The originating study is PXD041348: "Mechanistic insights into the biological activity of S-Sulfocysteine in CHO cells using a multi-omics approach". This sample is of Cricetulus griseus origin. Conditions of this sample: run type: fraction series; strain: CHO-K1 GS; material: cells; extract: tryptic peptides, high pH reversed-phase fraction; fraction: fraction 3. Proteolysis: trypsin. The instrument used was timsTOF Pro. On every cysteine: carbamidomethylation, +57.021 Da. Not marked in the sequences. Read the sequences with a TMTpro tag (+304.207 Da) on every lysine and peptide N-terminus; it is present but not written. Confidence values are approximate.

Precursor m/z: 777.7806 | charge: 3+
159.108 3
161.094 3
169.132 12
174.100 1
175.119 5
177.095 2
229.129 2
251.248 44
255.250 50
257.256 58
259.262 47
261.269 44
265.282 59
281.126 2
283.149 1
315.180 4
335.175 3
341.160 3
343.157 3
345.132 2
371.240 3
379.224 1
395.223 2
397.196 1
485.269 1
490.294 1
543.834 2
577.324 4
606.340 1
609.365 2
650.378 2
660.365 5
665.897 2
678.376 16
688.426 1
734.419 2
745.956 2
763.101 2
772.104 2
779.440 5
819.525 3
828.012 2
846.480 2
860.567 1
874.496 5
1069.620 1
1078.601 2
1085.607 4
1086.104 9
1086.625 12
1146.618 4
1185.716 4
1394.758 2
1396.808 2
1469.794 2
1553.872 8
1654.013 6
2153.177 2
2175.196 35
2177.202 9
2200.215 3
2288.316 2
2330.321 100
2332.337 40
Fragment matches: 175.119 y(1), 371.240 y(3), 860.567 y(5), 543.834 y(7)^2, 1185.716 y(8), 490.294 b(3), 577.324 b(4), 678.376 b(5), 874.496 b(7), 1146.618 b(10), 660.365 b(5)-H2O, 650.378 a(5), 772.104 precursor-NH3^3
Peptide matches:
1. GGASTPVQGSVPEGKPVR [fairly confident, 90%]
Mods: only the fixed ones; Chemical formula: C89[13C]14H173N25[15N]4O31; Calculated mass: 2330.3203 Da; Precursor mass error: -0.2 ppm; Cleavages seen: 9 of 17; Observed mass: 2330.320 Da